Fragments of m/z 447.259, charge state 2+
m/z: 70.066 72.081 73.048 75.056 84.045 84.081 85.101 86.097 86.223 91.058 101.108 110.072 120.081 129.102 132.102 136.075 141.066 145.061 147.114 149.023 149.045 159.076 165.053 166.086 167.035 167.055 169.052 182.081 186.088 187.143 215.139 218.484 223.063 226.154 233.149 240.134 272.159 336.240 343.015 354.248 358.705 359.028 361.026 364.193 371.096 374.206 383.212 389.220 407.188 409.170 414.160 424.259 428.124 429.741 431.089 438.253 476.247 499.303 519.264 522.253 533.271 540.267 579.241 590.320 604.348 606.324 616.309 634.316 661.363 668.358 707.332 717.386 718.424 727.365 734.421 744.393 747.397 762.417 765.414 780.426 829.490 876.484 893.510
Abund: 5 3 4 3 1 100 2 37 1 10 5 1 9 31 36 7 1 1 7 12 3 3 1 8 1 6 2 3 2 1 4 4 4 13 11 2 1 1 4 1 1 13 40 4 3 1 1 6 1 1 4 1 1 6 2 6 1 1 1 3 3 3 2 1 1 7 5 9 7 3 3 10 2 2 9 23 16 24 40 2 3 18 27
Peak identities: [(132.102, "y1 +L"), (233.149, "y2 +T"), (540.267, "y5 +YSG"), (668.358, "y6 +K"), (765.414, "y7 +P"), (383.212, "y7++"), (226.154, "b2 +KP"), (354.248, "b3 +K"), (604.348, "b5 +YS"), (661.363, "b6 +G"), (762.417, "b7 +T"), (215.139, "y2-H2O"), (272.159, "y3-H2O"), (522.253, "y5-H2O"), (747.397, "y7-H2O"), (374.206, "y7-H2O++"), (336.240, "b3-H2O"), (499.303, "b4-H2O"), (744.393, "b7-H2O"), (101.108, "a1"), (734.421, "a7"), (438.253, "prec-H2O++"), (893.510, "prec"), (389.220, "PKY internal"), (409.170, "YSGT internal"), (476.247, "PKYS internal"), (533.271, "PKYSG internal"), (634.316, "PKYSGT internal"), (70.066, "Imm-P"), (84.081, "Imm-K-NH3"), (86.097, "Imm-L/I"), (136.075, "Imm-Y")]
Top hit: KPKYSGTL (99%)
Modifications: none | Monoisotopic mass: 892.5018 Da | Explained intensity: 61% | Organism: Homo sapiens | Precursor neutral mass: 892.503 Da

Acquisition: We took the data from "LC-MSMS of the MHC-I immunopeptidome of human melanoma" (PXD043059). Sample source (organism): Homo sapiens. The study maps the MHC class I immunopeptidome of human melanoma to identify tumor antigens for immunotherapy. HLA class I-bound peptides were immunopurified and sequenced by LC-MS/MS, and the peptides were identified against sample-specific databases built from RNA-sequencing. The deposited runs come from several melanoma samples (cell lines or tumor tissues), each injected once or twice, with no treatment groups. The peptides under study were measured in the absence of a protease digestion step. Data acquired on orbitrap.